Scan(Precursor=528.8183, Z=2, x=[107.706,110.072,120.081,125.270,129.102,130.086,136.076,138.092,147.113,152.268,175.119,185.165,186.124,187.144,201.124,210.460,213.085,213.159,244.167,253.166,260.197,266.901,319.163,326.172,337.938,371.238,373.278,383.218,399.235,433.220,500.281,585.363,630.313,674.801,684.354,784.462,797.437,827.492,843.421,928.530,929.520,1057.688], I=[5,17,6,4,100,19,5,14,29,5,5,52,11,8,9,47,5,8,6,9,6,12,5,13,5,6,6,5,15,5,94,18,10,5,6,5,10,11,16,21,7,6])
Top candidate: KTLEPDIIK (99%)
Calculated monoisotopic mass: 1055.6227 Da
Precursor error: -0.6 ppm
Bond coverage: 6 of 8
Ions assigned: {"129.102": "y1-H2O", "130.086": "y1-NH3", "147.113": "y1", "260.197": "y2", "373.278": "y3", "585.363": "y5", "684.354": "b6", "797.437": "b7", "827.492": "y7", "928.530": "y8"}

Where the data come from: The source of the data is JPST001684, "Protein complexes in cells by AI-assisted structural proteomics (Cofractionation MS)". Sample organism: Bacillus subtilis subsp. subtilis str. 168. Sample conditions: strain: 168. Proteins were proteolysed with trypsin. Spectrometer: Q Exactive.